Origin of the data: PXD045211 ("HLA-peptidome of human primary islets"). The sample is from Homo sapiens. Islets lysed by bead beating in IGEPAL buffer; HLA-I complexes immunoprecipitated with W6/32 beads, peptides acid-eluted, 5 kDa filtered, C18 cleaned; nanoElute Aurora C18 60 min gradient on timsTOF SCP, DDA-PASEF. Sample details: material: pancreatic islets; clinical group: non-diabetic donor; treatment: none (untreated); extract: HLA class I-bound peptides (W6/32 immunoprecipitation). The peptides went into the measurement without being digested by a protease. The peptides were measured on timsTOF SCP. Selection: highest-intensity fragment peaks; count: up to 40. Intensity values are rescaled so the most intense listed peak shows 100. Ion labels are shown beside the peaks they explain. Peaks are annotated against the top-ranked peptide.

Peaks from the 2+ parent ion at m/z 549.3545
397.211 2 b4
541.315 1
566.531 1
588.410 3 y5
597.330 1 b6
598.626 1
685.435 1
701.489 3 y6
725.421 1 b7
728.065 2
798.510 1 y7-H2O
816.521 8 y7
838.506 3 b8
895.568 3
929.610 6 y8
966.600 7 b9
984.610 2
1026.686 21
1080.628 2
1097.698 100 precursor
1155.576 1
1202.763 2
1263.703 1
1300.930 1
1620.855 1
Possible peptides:
#1 APLDLSKIKL, probability 0.99
Modified residues: none | Calculated mass: 1096.6856 Da | Matched intensity: 77% | Cleavages seen: 8 of 9 | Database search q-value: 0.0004 | Taxon: Homo sapiens | Neutral mass: 1096.694 Da | Residues whose order the peaks leave open: A1-P2